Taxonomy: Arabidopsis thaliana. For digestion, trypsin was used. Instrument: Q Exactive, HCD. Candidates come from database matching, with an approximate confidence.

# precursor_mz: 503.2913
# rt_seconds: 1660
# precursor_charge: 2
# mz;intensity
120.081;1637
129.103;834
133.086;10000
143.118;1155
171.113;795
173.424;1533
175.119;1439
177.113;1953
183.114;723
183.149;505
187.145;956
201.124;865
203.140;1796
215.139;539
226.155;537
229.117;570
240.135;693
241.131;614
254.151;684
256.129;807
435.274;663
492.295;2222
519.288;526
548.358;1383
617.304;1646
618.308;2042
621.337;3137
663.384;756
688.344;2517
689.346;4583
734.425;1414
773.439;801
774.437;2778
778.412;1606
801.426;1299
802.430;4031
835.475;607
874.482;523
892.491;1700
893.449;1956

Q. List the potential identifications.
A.
#1 LGTLEGFIR: 99%

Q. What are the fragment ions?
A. 175.119 is y1, 435.274 is y3, 492.295 is y4, 621.337 is y5, 734.425 is y6, 835.475 is y7, 892.491 is y8, 171.113 is b2, 874.482 is y8-H2O, 254.151 is b3-H2O, 143.118 is a2, 120.081 is Imm-F

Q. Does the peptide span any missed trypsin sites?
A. No, none.

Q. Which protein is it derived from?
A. Transcription factor TGA2 (TGA2, P43273), residues 273 to 281; number of other genes with the same peptide: 5.